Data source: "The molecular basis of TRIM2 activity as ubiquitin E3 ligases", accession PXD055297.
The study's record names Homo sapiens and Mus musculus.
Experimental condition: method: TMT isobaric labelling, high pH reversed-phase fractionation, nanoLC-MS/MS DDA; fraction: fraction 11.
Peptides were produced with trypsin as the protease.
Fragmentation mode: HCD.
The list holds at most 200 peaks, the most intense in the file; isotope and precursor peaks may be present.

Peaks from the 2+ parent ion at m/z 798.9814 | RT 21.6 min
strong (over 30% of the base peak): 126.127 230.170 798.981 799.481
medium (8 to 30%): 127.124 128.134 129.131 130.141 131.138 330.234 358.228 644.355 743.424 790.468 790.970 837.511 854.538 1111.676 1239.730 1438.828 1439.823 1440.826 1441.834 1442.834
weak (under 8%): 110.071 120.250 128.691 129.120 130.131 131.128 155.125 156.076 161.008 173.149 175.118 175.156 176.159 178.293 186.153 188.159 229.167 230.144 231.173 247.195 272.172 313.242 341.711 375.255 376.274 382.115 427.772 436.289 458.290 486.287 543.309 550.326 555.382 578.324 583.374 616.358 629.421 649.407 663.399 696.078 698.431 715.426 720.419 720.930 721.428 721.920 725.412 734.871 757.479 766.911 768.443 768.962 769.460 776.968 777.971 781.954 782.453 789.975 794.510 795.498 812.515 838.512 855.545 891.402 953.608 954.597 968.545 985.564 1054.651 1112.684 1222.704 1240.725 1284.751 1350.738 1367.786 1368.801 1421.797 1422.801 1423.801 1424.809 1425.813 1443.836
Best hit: [TMT6plex]-QQGTVPQK[TMT6plex]PR
Confidence in the match: 99%
Molecular formula: C64[13C]8H123N19[15N]2O19 | Cleavages seen: 9 of 9 | From protein: Polymerase delta-interacting protein 3 (Poldip3, Q8BG81) | Protein positions: 103-112 | Taxon: Mus musculus | Observed mass: 1595.948 Da | Order not fixed by the main ion series: none
Interpreted peaks:
126.127,tag reporter
127.124,tag reporter
128.134,tag reporter
129.131,tag reporter
130.131,tag reporter
130.141,tag reporter
131.138,tag reporter
175.118,y1
230.170,cleaved tag
231.173,cleaved tag M+1
272.172,y2
330.234,a1
358.228,b1
427.772,y5++
458.290,a2
486.287,b2
543.309,b3
583.374,PQK[TMT6plex] internal
616.358,a4
629.421,y3
644.355,b4
663.399,b8++
715.426,a5
725.412,b5-H2O
743.424,b5
757.479,y4
789.975,prec-H2O++
790.468,prec-NH3++
790.970,prec-NH3++ M+1
798.981,prec++
799.481,prec++ M+1
837.511,y5-NH3
838.512,y5-NH3 M+1
854.538,y5
855.545,y5 M+1
953.608,y6
968.545,b7
1054.651,y7
1111.676,y8
1112.684,y8 M+1
1222.704,y9-NH3
1239.730,y9
1240.725,y9 M+1